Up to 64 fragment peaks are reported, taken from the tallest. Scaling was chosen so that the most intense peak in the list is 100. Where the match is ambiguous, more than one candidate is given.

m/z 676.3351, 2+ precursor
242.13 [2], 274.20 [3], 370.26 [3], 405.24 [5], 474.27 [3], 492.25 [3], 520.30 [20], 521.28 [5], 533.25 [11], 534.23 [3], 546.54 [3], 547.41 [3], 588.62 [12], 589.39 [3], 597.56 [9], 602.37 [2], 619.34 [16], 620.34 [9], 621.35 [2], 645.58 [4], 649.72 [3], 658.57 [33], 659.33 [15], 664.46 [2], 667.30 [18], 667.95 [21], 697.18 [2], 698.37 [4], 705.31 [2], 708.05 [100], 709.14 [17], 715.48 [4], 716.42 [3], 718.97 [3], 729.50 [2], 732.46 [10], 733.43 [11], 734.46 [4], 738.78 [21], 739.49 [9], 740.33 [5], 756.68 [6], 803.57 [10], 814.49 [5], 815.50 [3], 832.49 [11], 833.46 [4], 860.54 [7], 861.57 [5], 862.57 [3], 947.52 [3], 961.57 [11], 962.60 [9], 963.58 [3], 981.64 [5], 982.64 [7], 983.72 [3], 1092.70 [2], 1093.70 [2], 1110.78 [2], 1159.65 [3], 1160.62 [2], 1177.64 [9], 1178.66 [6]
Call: GTTMTQIVDMVR (prob. 0.99)
Calculated monoisotopic mass: 1350.6636 Da
Bond coverage: 10 of 11
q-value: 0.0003
Protein match: amidophosphoribosyltransferase (CHLRE_05g234638v5, A0A2K3DSL4)
Protein's organism: Chlamydomonas reinhardtii
Observed mass: 1350.656 Da
Interpreted peaks: [(242.13, "b3-H2O"), (274.20, "y2"), (405.24, "y3"), (474.27, "b5-H2O"), (492.25, "b5"), (520.30, "y4"), (521.28, "y4 isotope"), (597.56, "y10²⁺"), (619.34, "y5"), (620.34, "b6"), (621.35, "b6 isotope"), (667.30, "precursor-H2O²⁺"), (732.46, "y6"), (733.43, "b7"), (734.46, "b7 isotope"), (814.49, "b8-H2O"), (832.49, "b8"), (833.46, "b8 isotope"), (860.54, "y7"), (947.52, "b9"), (961.57, "y8"), (1092.70, "y9"), (1159.65, "b11-H2O"), (1177.64, "b11"), (1178.66, "b11 isotope")]

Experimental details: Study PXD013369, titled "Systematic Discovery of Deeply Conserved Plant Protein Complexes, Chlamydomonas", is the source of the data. The sample analysed here came from Chlamydomonas reinhardtii. Sample details: run type: fraction series; strain: UTEX 2337 (cell wall-less); material: whole cells; extract: nuclear extract (CelLytic PN kit); method: size exclusion fractionation (BioSep-SEC-s4000), Orbitrap Fusion; fraction: 34. Peptides were produced with trypsin as the protease. Low-resolution MS/MS; allow 0.5 m/z on fragment masses.